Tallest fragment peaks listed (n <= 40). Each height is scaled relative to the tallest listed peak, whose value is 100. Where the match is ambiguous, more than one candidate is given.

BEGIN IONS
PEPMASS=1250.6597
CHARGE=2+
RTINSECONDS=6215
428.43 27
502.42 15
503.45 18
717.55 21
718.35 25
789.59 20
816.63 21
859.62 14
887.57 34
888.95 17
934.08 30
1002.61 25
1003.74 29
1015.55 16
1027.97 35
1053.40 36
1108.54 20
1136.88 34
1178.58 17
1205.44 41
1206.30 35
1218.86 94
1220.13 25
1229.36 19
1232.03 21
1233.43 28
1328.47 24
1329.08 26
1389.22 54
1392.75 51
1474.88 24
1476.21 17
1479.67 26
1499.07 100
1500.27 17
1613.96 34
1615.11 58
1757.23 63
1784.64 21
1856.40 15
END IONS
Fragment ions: 816.63 y8, 1499.07 y14, 1613.96 y15, 717.55 b7, 887.57 b9, 1002.61 b10, 1474.88 b14, 503.45 a5, 859.62 a9
Best candidate: (cam)-IAAFADAAVDPIDFPLAPAYAVPK, probability 20%; alternatively IAAFAD(cam)AAVDPIDFPLAPAYAVPK, probability 5%; alternatively anything else, probability 75%
Same sequence; the site is what is uncertain.

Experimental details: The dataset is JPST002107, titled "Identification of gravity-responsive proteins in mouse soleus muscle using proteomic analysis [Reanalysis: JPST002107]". The specimen is from Mus musculus. The proteins were cleaved with trypsin. Source instrument: LTQ Orbitrap Elite. The fragment scans are low resolution (about ±0.5 m/z).